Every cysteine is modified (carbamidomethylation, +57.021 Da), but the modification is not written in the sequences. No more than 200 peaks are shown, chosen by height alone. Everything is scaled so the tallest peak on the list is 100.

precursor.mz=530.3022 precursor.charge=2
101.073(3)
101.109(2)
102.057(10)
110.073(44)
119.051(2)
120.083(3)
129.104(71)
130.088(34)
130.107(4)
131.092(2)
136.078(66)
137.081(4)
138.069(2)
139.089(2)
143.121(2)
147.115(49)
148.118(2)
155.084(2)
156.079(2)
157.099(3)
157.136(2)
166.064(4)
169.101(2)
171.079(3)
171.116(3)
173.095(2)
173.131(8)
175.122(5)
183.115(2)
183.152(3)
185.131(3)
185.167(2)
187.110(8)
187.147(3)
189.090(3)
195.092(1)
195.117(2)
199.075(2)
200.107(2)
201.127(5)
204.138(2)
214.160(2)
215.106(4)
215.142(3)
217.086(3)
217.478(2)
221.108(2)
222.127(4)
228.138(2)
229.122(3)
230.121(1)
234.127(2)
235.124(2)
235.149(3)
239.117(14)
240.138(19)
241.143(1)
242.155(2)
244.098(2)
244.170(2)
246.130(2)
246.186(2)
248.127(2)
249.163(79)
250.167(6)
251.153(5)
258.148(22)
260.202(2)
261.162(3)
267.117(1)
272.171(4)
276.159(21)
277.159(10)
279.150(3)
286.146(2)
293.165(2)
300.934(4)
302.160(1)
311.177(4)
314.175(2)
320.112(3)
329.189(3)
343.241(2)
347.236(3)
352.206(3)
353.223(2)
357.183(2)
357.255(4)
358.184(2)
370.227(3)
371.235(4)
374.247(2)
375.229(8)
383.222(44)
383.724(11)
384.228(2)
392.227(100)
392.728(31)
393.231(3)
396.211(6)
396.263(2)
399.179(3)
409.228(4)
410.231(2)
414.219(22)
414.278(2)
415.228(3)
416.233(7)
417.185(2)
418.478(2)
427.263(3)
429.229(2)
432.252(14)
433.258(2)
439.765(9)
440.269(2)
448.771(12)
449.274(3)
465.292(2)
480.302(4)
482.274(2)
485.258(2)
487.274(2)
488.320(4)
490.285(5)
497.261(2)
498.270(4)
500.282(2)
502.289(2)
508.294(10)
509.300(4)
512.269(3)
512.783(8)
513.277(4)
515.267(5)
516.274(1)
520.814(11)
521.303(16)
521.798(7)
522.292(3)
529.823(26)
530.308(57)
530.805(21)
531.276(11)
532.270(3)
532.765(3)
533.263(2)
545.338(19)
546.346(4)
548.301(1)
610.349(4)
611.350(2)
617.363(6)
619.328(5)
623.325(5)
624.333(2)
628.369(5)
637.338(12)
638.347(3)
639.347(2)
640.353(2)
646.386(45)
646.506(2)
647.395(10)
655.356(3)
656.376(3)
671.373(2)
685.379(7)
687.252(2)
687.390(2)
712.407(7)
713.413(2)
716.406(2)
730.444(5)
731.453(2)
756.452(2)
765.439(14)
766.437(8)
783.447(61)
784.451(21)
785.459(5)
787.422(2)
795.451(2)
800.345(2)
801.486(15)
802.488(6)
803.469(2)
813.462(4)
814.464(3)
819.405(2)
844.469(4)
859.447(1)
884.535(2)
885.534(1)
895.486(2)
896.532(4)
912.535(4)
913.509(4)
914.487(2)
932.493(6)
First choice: YIHTLGVEK
How sure: 0.99
Modifications: none
Calculated mass: 1058.5760 Da
Bond coverage: 8 of 8
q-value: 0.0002
Protein: bis(5'-nucleosyl)-tetraphosphatase (symmetrical) (yqeK, A0A1D2LGG1)
Protein positions: 19-27
Organism: Brochothrix thermosphacta
Precursor neutral mass: 1058.590 Da
Fragment matches:
- immonium K, 101.109
- immonium E, 102.057
- immonium H, 110.073
- y1-18, 129.104
- y1-17, 130.088
- y1-18+i, 130.107
- y1-17+i, 131.092
- immonium Y, 136.078
- immonium Y+i, 137.081
- internal LG-28, 143.121
- y1, 147.115
- y1+i, 148.118
- internal GV, 157.099
- internal LG, 171.116
- internal TL-28, 187.147
- internal VE-28, 201.127
- internal TL, 215.142
- internal HT-18, 221.108
- internal VE, 229.122
- internal HT, 239.117
- a2, 249.163
- a2+i, 250.167
- internal IH, 251.153
- y2-18, 258.148
- y2, 276.159
- internal GVE, 286.146
- internal IHT, 352.206
- internal TLGV, 371.235
- y3, 375.229
- y7-18^2, 383.222
- y7-18^2+i, 383.724
- y7-18^2+2i, 384.228
- y7^2, 392.227
- y7^2+i, 392.728
- y7^2+2i, 393.231
- b3-18, 396.211
- internal HTLG, 409.228
- internal HTLG+i, 410.231
- b3, 414.219
- y4-17, 415.228
- y4, 432.252
- y4+i, 433.258
- y8-18^2, 439.765
- y8-18^2+i, 440.269
- y8^2, 448.771
- y8^2+i, 449.274
- internal IHTL, 465.292
- a4, 487.274
- b4-18, 497.261
- b4, 515.267
- b4+i, 516.274
- precursor-18^2, 521.303
- y5, 545.338
- y5+i, 546.346
- b5-18, 610.349
- b5-18+i, 611.350
- y6-18, 628.369
- y6, 646.386
- y6+i, 647.395
- b6, 685.379
- y7-18, 765.439
- y7-18+i, 766.437
- y7, 783.447
- y7+i, 784.451
- y7+2i, 785.459
- b8-18, 895.486
- y8, 896.532

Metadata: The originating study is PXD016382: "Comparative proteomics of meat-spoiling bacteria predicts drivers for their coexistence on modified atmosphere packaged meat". Experimental condition: material: bacterial cells; medium: meat simulation medium; time: exponential growth phase. The sample was digested using trypsin. Instrument and fragmentation method: Q Exactive HF-X, HCD.